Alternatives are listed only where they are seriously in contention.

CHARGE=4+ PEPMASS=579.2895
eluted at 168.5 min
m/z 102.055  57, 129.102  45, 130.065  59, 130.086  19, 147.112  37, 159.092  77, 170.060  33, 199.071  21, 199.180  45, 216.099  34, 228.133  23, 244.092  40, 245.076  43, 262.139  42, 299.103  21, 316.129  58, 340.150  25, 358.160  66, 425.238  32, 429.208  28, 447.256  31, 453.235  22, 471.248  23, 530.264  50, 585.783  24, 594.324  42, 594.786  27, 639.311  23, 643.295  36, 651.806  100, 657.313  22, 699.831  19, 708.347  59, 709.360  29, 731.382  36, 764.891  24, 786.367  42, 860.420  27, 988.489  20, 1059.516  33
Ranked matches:
  EDLIWELLNQ[+0.9840]AQEHFGKDK [0.75]
  EDLIWELLN[+0.9840]QAQEHFGKDK [0.20]
Protein: Serotransferrin (TF, P02787)
Protein positions: 279-297
Peak labels, assuming the first:
- 102.055: a1
- 129.102: y1-H2O
- 130.086: y1-NH3
- 147.112: y1
- 159.092: imm(W)
- 216.099: internal-NQ[+0.9840]-CO
- 228.133: internal-LN
- 244.092: internal-NQ[+0.9840]
- 245.076: b2
- 262.139: y2
- 316.129: internal-WE
- 340.150: b3-H2O
- 358.160: b3
- 447.256: y4
- 453.235: b4-H2O
- 471.248: b4
- 530.264: y9²⁺
- 585.783: y10-H2O²⁺
- 594.324: y5
- 594.786: y10²⁺
- 639.311: b5-H2O
- 643.295: y11-NH3²⁺
- 651.806: y11²⁺
- 699.831: y12-NH3²⁺
- 708.347: y12²⁺
- 731.382: y6
- 764.891: y13²⁺
- 786.367: b6
- 860.420: y7
- 988.489: y8
- 1059.516: y9

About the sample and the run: Sample species: Homo sapiens. Enzyme: trypsin. Fragment ions were generated by HCD.